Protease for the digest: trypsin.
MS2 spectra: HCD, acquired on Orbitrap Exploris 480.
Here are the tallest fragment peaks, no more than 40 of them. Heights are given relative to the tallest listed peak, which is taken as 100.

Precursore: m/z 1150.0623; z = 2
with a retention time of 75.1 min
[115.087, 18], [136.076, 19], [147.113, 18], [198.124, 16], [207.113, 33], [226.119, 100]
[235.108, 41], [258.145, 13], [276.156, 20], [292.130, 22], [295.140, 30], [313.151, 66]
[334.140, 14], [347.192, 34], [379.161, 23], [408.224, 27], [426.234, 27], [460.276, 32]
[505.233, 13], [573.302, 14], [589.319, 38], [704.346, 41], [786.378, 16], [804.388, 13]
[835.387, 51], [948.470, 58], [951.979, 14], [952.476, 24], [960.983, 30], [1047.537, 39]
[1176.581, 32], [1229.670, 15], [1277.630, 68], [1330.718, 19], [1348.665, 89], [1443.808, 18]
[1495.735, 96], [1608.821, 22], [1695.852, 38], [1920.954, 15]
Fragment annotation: 147.11 = y1; 276.16 = y2; 347.19 = y3; 460.28 = y4; 589.32 = y5; 704.35 = y6; 835.39 = y7; 948.47 = y8; 1047.54 = y9; 1176.58 = y10; 1277.63 = y11; 1348.67 = y12; 1495.74 = y13; 1608.82 = y14; 1695.85 = y15; 1920.95 = y17; 960.98 = y17(2+); 235.11 = b2; 292.13 = b3; 379.16 = b4; 804.39 = b8; 258.15 = y2-H2O; 951.98 = y17-H2O(2+); 952.48 = y17-NH3(2+); 786.38 = b8-H2O; 207.11 = a2; 198.12 = PQ-CO internal; 226.12 = PQ internal; 295.14 = SPQ-H2O internal; 313.15 = SPQ internal; 426.23 = PQSL internal; 573.30 = PQSLF internal; 136.08 = imm. Y
Assignment: AYGSPQSLFATEVLMDELAEK, 99%
Error: +0.5 ppm; Bonds covered: 18 of 20; Neutral mass: 2298.110 Da; Order not fixed by the main ion series: A1-Y2, P5-Q6